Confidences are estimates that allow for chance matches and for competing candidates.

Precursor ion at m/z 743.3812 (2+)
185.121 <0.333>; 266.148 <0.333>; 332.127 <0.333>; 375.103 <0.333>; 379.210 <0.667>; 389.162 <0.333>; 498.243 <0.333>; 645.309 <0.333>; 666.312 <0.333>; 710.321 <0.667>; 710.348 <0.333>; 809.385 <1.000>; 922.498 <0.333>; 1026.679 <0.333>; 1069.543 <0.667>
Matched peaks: 379.21 = y3 | 710.32 = y6 | 809.39 = y7 | 1069.54 = y9
Likeliest peptide: ALTMFLVTDDGFR
Reliability: 0.90
Mods: none
Monoisotopic mass: 1484.7334 Da
Share of listed intensity explained: 45%
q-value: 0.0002
Protein's organism: Chlamydomonas reinhardtii
Neutral mass: 1484.748 Da
Order not shown by the fragments: A1-M4, F5-L6, T8-D10, G11-R13

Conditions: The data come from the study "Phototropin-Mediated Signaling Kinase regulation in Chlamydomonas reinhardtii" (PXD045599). The specimen is from Chlamydomonas reinhardtii. Cleaved with trypsin. Instrument | TripleTOF 5600.